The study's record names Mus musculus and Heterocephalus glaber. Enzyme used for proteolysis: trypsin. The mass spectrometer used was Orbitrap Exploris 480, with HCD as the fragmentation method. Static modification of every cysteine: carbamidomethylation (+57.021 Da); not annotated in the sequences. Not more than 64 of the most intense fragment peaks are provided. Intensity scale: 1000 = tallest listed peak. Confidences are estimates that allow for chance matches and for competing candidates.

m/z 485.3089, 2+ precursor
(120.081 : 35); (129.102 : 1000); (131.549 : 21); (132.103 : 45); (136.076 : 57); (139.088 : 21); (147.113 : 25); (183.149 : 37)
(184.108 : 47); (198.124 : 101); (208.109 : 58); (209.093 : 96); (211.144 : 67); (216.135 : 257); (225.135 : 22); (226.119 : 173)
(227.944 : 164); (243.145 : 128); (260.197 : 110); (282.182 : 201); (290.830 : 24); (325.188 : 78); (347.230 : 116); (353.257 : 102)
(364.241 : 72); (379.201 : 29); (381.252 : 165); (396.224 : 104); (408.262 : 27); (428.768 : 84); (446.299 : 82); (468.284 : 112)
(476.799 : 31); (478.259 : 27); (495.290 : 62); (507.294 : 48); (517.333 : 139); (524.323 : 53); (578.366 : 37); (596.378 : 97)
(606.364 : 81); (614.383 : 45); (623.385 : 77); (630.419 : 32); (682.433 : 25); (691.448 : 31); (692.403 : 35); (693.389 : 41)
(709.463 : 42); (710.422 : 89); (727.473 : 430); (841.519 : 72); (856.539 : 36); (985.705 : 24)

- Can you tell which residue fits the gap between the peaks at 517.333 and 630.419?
  It works out to 113.086, which fits leucine or isoleucine (L/I) (residue mass 113.084).

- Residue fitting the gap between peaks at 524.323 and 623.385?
  The gap amounts to 99.062; the matching residue is valine (V) at residue mass 99.068.

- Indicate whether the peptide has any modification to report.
  The answer is no.

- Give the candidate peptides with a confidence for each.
  KNPLAVSKI
Reliability: 0.99
Other contenders: none in contention

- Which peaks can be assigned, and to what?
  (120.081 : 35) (?); (129.102 : 1000) (?); (131.549 : 21) (?); (132.103 : 45) (y1); (136.076 : 57) (?); (139.088 : 21) (?); (147.113 : 25) (?); (183.149 : 37) (?)
(184.108 : 47) (?); (198.124 : 101) (?); (208.109 : 58) (?); (209.093 : 96) (?); (211.144 : 67) (?); (216.135 : 257) (?); (225.135 : 22) (b2-H2O); (226.119 : 173) (b2-NH3)
(227.944 : 164) (?); (243.145 : 128) (b2); (260.197 : 110) (y2); (282.182 : 201) (int(PLA)); (290.830 : 24) (?); (325.188 : 78) (int(NPL)); (347.230 : 116) (y3); (353.257 : 102) (?)
(364.241 : 72) (y7^2); (379.201 : 29) (?); (381.252 : 165) (int(PLAV)); (396.224 : 104) (int(NPLA)); (408.262 : 27) (?); (428.768 : 84) (?); (446.299 : 82) (y4); (468.284 : 112) (int(PLAVS))
(476.799 : 31) (precursor-NH3^2); (478.259 : 27) (?); (495.290 : 62) (?); (507.294 : 48) (b5-NH3); (517.333 : 139) (y5); (524.323 : 53) (b5); (578.366 : 37) (?); (596.378 : 97) (int(PLAVSK))
(606.364 : 81) (b6-NH3); (614.383 : 45) (?); (623.385 : 77) (b6); (630.419 : 32) (y6); (682.433 : 25) (?); (691.448 : 31) (?); (692.403 : 35) (b7-H2O); (693.389 : 41) (b7-NH3)
(709.463 : 42) (y7-H2O); (710.422 : 89) (b7); (727.473 : 430) (y7); (841.519 : 72) (y8); (856.539 : 36) (?); (985.705 : 24) (?)

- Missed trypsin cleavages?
  Missed after K1 and K8; count 2.